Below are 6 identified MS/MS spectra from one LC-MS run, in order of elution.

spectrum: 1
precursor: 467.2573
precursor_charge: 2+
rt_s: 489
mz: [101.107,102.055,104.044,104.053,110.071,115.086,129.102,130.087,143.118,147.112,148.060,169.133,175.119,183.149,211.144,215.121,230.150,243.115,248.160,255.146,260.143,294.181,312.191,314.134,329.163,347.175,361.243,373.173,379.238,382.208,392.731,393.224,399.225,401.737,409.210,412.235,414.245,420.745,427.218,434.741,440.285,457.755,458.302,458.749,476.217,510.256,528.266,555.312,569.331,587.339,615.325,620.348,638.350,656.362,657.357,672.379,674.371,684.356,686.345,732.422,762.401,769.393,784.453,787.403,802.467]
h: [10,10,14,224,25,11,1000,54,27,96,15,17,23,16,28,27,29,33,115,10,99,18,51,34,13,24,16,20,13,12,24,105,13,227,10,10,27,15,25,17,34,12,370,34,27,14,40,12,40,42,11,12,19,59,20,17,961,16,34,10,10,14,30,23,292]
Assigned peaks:
- immonium K, 101.107
- immonium E, 102.055
- immonium M, 104.053
- y1-H2O, 129.102
- y1-NH3, 130.087
- y1, 147.112
- int(PL-CO), 183.149
- int(PL), 211.144
- y2-H2O, 230.150
- b2-NH3, 243.115
- y2, 248.160
- b2, 260.143
- int(PLT-H2O), 294.181
- int(PLT), 312.191
- int(SEP), 314.134
- b3-H2O, 329.163
- b3, 347.175
- y3, 361.243
- y7-H2O++, 392.731
- y7-NH3++, 393.224
- y7++, 401.737
- int(SEPL), 427.218
- y4-H2O, 440.285
- b4, 476.217
- y5-H2O, 569.331
- y5, 587.339
- y6-H2O, 656.362
- y6, 674.371
- b7-H2O, 769.393
- y7-H2O, 784.453
- b7, 787.403
- y7, 802.467
First choice: MKSEPLTK
Assignment confidence: 99%
Precursor neutral mass: 932.500 Da
Residues whose order the peaks leave open: none

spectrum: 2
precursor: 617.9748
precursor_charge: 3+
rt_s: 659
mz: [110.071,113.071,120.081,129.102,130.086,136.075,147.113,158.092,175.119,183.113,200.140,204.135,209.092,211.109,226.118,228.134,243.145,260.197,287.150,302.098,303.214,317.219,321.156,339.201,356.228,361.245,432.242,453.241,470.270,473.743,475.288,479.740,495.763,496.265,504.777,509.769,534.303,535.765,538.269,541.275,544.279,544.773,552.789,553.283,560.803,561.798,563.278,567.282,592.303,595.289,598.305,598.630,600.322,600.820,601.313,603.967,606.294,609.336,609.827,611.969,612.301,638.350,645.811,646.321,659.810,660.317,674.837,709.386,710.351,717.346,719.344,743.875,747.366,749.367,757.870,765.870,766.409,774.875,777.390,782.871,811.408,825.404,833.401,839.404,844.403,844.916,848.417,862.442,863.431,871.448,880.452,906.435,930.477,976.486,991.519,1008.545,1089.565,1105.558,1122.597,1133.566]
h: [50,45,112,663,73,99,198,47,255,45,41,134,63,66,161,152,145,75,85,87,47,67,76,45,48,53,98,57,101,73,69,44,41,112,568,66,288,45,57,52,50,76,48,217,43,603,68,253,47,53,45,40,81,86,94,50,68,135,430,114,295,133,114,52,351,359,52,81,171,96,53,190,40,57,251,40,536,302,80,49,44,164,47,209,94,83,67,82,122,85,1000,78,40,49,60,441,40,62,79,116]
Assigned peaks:
- immonium F, 120.081
- immonium Y, 136.075
- y1-NH3, 158.092
- y1, 175.119
- b2-NH3, 287.150
- y2-NH3, 321.156
- b8++, 473.743
- y4, 534.303
- b9++, 538.269
- y9++, 567.282
- b10++, 595.289
- precursor-H2O+++, 611.969
- precursor-NH3+++, 612.301
- y5-NH3, 646.321
- b11++, 659.810
- b11++ iso1, 660.317
- y11++, 674.837
- y12++, 710.351
- b6, 719.344
- b13-NH3++, 749.367
- b13++, 757.870
- y13-H2O++, 765.870
- y13++, 774.875
- y6, 777.390
- b14++, 839.404
- y14-NH3++, 844.403
- y7, 906.435
- y9, 1133.566
First choice: FREASQARENEPVYR
Assignment confidence: 99%
Precursor neutral mass: 1850.903 Da
Residues whose order the peaks leave open: F1-R2, S5-Q6, A7-R8, P12-V13

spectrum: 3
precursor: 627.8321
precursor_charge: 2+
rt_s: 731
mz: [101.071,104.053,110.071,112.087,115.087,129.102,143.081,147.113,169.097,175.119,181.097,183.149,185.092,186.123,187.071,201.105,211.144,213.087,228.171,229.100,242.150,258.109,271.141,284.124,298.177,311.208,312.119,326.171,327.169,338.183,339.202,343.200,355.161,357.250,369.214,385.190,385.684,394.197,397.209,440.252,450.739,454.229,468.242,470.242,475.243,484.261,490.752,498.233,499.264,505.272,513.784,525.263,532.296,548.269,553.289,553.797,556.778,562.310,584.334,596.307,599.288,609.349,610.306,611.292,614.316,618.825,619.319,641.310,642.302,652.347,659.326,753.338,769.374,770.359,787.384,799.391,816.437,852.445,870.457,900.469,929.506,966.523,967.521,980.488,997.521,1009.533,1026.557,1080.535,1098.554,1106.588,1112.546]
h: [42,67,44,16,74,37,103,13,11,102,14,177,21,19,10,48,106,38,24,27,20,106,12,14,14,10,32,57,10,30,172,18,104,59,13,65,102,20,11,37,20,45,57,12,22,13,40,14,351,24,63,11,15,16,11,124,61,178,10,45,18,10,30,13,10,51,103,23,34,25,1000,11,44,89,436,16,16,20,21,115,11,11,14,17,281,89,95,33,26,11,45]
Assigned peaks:
- immonium M, 104.053
- immonium H, 110.071
- immonium R-NH3, 112.087
- y1, 175.119
- a2, 201.105
- b2, 229.100
- y8-NH3++, 505.272
- y8++, 513.784
- y9-NH3++, 553.797
- y9++, 562.310
- y4-NH3, 614.316
- precursor-H2O++, 618.825
- precursor-NH3++, 619.319
- b7-H2O, 769.374
- b7-NH3, 770.359
- b7, 787.384
- y6-NH3, 799.391
- y7, 929.506
- y8-NH3, 1009.533
- y8, 1026.557
- b9, 1080.535
- y9-NH3, 1106.588
First choice: MPPLNAYHRR
Assignment confidence: 99%
Precursor neutral mass: 1253.650 Da
Residues whose order the peaks leave open: L4-Y7, H8-R9
Looks chimeric with: AADPIQPSHYR (2+), giving b2 143.081, b3 258.109, y2 338.183, b4 355.161, b5 468.242, y3 475.243, b6 596.307, y5 659.326, y7 900.469, y8 997.521, y9 1112.546

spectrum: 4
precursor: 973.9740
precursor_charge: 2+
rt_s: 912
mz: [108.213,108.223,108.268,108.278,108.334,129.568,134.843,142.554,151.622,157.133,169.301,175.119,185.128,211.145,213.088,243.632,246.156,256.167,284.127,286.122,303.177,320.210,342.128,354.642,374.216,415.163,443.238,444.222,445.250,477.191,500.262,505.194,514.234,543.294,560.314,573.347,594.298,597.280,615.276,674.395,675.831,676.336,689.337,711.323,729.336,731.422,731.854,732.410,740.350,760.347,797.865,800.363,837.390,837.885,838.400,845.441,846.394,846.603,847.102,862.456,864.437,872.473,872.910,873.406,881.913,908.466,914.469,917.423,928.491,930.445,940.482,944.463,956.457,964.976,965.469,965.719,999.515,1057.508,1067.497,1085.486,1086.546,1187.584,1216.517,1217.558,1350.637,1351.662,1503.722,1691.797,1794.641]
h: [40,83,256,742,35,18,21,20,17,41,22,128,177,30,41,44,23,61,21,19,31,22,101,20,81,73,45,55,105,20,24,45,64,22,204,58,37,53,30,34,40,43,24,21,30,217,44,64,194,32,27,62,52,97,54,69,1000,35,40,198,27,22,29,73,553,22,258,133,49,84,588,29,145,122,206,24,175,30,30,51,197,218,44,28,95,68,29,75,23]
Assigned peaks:
- a2, 157.133
- y1, 175.119
- b2, 185.128
- int(PD), 213.088
- b3, 256.167
- y2, 303.177
- int(PDE), 342.128
- y3, 374.216
- y4, 445.250
- y9++, 500.262
- int(PDEY), 505.194
- y5, 573.347
- y11++, 594.298
- b6, 597.280
- y6, 674.395
- y12++, 675.831
- y12++ iso1, 676.336
- y7, 731.422
- y13-NH3++, 731.854
- y13++, 740.350
- b7, 760.347
- y14++, 797.865
- y15-H2O++, 837.390
- y15-NH3++, 837.885
- y8-NH3, 845.441
- y15++, 846.394
- y8, 862.456
- y16-H2O++, 872.910
- y16-NH3++, 873.406
- y16++, 881.913
- y17++, 917.423
- precursor-H2O++, 964.976
- precursor-NH3++, 965.469
- y9, 999.515
- b10-H2O, 1067.497
- b10, 1085.486
- y10, 1086.546
- y11, 1187.584
- b11, 1216.517
- y12, 1350.637
- y15, 1691.797
First choice: IAAPDEYTSHMGTKAAQR
Assignment confidence: 99%
Precursor neutral mass: 1945.933 Da
Residues whose order the peaks leave open: none

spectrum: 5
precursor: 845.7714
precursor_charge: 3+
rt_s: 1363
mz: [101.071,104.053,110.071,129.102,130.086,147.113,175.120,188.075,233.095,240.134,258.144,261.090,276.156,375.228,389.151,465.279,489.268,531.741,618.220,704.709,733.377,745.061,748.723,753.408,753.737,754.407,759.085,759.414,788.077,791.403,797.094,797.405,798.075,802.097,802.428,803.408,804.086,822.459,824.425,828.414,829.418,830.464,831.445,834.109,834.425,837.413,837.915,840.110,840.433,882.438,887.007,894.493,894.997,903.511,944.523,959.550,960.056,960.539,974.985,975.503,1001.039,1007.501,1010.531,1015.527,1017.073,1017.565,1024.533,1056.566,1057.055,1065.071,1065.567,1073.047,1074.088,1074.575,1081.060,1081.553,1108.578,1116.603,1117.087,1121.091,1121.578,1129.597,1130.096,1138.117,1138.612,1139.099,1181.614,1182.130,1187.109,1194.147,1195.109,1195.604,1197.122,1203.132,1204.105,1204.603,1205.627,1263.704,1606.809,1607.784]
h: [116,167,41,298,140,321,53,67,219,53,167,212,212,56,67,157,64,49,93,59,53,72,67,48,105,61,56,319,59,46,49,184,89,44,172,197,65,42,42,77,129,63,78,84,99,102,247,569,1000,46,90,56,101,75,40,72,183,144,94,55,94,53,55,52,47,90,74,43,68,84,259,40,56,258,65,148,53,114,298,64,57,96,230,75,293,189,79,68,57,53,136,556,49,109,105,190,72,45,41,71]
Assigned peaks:
- immonium Q, 101.071
- immonium M, 104.053
- y1-H2O, 129.102
- y1-NH3, 130.086
- y1, 147.113
- a2, 233.095
- y2-H2O, 258.144
- b2, 261.090
- y2, 276.156
- y3, 375.228
- b3, 389.151
- y8++, 465.279
- y4, 489.268
- b5, 618.220
- y20+++, 759.085
- y21+++, 802.097
- precursor-NH3+++, 840.110
- y16-NH3++, 894.493
- y16-NH3++ iso1, 894.997
- y17++, 959.550
- b18-NH3++, 1015.527
- y18++, 1017.073
- y18++ iso1, 1017.565
- y19-H2O++, 1065.071
- y19-NH3++, 1065.567
- y19++, 1074.088
- b19++, 1081.060
- b19++ iso1, 1081.553
- b20-H2O++, 1121.578
- y20-NH3++, 1129.597
- y20-NH3++ iso1, 1130.096
- y20++, 1138.117
- b21++, 1195.109
First choice: MEQNDISSRIVFADRGKVNVEK
Assignment confidence: 90%
Precursor neutral mass: 2534.292 Da
Residues whose order the peaks leave open: I6-D14, R15-V18

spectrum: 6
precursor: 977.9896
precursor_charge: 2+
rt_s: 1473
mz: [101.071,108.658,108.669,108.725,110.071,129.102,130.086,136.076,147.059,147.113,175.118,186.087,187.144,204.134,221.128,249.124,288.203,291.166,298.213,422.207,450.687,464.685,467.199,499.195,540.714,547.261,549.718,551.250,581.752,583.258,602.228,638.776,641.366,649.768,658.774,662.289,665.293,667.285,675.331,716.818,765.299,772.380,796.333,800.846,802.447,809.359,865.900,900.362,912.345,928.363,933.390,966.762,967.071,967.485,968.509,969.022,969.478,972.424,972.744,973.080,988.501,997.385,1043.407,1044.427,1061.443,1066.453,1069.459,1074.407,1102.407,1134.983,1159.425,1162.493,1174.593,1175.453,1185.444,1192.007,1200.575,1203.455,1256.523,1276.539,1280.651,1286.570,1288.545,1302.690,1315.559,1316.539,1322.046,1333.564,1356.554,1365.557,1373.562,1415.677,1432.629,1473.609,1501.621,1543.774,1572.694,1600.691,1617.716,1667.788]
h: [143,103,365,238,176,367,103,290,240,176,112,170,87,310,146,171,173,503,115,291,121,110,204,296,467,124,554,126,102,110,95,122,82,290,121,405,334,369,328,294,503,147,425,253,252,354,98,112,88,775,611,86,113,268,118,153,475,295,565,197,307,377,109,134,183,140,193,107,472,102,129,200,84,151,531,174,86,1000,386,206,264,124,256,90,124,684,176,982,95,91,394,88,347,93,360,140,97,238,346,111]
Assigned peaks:
- y1, 175.118
- y2, 288.203
- b5, 641.366
- y5, 675.331
- b8, 967.485
- precursor-NH3++, 969.478
- y8, 988.501
- y10, 1200.575
- b11, 1280.651
- y13, 1572.694
- b14, 1667.788
First choice: RILEENPDVVDEEELR
Assignment confidence: 90%
Precursor neutral mass: 1953.965 Da
Residues whose order the peaks leave open: R1-L3, P7-D8, V9-D11

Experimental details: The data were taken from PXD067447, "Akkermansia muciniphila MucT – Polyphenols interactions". Organism: Akkermansia muciniphila ATCC BAA-835. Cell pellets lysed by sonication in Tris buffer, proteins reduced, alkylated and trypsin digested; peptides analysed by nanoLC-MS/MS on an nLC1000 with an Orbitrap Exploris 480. Sample conditions: strain: MucT (ATCC BAA-835); material: cells; medium: basal medium; treatment: vehicle control; time: 21 h. Protease used: trypsin. Instrument: Orbitrap Exploris 480, HCD.